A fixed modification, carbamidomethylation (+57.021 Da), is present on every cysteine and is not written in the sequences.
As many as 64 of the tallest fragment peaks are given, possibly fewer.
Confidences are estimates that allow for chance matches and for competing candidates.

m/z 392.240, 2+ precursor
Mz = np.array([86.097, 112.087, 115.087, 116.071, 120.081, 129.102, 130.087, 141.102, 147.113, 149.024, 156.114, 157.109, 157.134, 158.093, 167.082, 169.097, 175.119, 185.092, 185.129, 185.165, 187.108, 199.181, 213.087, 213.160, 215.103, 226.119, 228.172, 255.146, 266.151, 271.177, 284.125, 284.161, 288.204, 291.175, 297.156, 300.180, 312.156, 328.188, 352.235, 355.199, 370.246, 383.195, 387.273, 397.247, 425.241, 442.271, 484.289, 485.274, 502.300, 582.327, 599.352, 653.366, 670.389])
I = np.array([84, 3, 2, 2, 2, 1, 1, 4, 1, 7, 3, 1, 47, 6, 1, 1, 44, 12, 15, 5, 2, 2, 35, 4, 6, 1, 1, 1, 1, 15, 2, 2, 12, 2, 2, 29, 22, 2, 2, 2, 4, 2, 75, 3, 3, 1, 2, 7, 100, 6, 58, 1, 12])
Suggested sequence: IAPDVLR (99%)
Modified residues: none | Calculated monoisotopic mass: 782.4650 Da | Explained intensity: 94% | Bond coverage: 6 of 6 | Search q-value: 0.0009 | Measured neutral mass: 782.465 Da | Order not shown by the fragments: none
Matched peaks:
86.097 immonium L/I
112.087 immonium R-NH3
141.102 int AP-CO
157.109 y1-H2O
157.134 a2
158.093 y1-NH3
169.097 int AP
175.119 y1
185.092 int PD-CO
185.129 b2
185.165 int VL-CO
187.108 int DV-CO
213.087 int PD
213.160 int VL
215.103 int DV
271.177 y2-NH3
284.125 int APD
288.204 y2
291.175 y5-H2O^2
300.180 y5^2
312.156 int PDV
328.188 int DVL
370.246 y3-NH3
383.195 int APDV
387.273 y3
425.241 int PDVL
484.289 y4-H2O
485.274 y4-NH3
502.300 y4
582.327 y5-NH3
599.352 y5
653.366 y6-NH3
670.389 y6

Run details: This sample is of Homo sapiens origin. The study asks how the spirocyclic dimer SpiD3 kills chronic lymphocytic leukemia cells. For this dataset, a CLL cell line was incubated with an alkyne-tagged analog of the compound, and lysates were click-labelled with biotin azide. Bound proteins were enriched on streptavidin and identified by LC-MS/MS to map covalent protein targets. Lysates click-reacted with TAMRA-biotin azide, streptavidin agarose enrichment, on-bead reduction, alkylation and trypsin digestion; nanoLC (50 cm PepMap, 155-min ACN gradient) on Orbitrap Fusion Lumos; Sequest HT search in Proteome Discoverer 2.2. Experimental condition: strain: OSU-CLL; material: cells; treatment: alkyne-tagged analog 19; time: 2 h; extract: click-chemistry biotin azide streptavidin pull-down, tryptic digest. The digesting enzyme was trypsin. Measured on Orbitrap Fusion Lumos (HCD).